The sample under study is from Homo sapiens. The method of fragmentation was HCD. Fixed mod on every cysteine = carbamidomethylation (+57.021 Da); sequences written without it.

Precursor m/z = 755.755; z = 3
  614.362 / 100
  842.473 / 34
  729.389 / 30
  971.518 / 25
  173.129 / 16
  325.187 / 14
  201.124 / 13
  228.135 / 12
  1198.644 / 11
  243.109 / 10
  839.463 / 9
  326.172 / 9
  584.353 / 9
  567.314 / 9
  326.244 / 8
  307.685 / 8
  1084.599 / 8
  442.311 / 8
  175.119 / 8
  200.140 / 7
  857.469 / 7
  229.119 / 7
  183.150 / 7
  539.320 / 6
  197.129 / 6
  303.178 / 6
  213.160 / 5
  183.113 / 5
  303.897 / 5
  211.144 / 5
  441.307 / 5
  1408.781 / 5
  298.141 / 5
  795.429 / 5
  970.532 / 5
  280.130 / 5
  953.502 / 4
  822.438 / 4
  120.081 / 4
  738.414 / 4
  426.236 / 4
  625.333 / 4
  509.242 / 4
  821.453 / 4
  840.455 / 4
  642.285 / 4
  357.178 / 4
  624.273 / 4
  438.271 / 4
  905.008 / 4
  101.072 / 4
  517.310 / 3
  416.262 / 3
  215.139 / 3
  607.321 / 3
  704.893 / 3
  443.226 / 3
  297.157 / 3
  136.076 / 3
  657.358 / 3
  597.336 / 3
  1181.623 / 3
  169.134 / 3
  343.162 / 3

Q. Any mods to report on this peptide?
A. Yes, it carries deamidation on Q13.

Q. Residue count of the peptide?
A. Peptide length = 20 residues.

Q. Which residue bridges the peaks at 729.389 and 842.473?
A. For a gap of 113.084, the match is leucine or isoleucine (L/I), with residue mass 113.084.

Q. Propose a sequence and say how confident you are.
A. TVNQSLLTPLNLQ(+0.98)IDPTIQR
Certainty: 98%

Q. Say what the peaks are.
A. {"immonium Q": 101.072, "a2": 173.129, "y1": 175.119, "b2-H2O": 183.113, "int(PL-CO)": 183.150, "int(LT-H2O)": 197.129, "int(LN-CO)": 200.140, "b2": 201.124, "int(PL)": 211.144, "int(LT)": 215.139, "int(LN)": 228.135, "int(ID)": 229.119, "int(NQ)": 243.109, "b3-H2O": 297.157, "b3-NH3": 298.141, "y2": 303.178, "y5^2+": 307.685, "int(PLN)": 325.187, "int(IDP)": 326.172, "int(NLQ(+0.98))": 357.178, "y3": 416.262, "int(TPLN)": 426.236, "int(PLNL)": 438.271, "b4": 443.226, "y4": 517.310, "int(PLNLQ(+0.98))": 567.314, "y5-NH3": 597.336, "y5": 614.362, "b6-H2O": 625.333, "y12^2+": 704.893, "y6": 729.389, "b7-H2O": 738.414, "b8-H2O": 839.463, "b8-NH3": 840.455, "y7": 842.473, "b8": 857.469, "y8-H2O": 953.502, "y8": 971.518, "y9": 1084.599, "y10-NH3": 1181.623, "y10": 1198.644, "y12": 1408.781}

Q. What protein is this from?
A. Keratin, type II cytoskeletal 6A (KRT6A, P02538), residues 139 to 158.

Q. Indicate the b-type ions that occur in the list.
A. b2, b4 and b8.

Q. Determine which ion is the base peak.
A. At m/z 614.362 the ion is y5, which denotes the last 5 residues (PTIQR), charge 1+.